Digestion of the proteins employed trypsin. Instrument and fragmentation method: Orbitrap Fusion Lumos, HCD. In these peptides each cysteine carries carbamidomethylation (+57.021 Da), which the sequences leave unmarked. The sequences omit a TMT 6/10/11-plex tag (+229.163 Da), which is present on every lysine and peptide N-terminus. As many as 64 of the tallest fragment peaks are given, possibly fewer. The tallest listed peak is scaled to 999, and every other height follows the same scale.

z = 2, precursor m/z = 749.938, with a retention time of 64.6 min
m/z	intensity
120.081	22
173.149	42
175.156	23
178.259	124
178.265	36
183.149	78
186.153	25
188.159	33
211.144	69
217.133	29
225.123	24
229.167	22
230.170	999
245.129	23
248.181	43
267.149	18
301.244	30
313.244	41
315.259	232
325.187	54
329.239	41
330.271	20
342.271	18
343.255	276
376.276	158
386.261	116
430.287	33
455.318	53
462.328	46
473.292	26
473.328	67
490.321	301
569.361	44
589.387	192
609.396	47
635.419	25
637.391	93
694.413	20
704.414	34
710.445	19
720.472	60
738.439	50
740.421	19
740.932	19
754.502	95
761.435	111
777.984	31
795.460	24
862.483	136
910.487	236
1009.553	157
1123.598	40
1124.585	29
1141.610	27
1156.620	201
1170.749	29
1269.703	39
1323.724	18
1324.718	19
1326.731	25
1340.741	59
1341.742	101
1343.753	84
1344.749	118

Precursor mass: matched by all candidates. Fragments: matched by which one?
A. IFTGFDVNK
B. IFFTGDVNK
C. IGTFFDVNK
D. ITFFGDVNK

B
Matching b and y ions: 10 for A, 14 for B, 10 for C and 12 for D.

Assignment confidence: 99%
Interpreted peaks: whole tag = 230.170, b2 = 490.321, b1 = 343.255, b6 = 910.487, a1 = 315.259, y8 = 1156.620, y3 = 589.387, y1 = 376.276, b7 = 1009.553, y6 = 862.483, y5 = 761.435, b3 = 637.391, b4 = 738.439, a3 = 609.396, a2 = 462.328, b8 = 1123.598, y4 = 704.414, y2-NH3 = 473.292, b5 = 795.460, immonium F = 120.081, p-H2O++ = 740.932, a4 = 710.445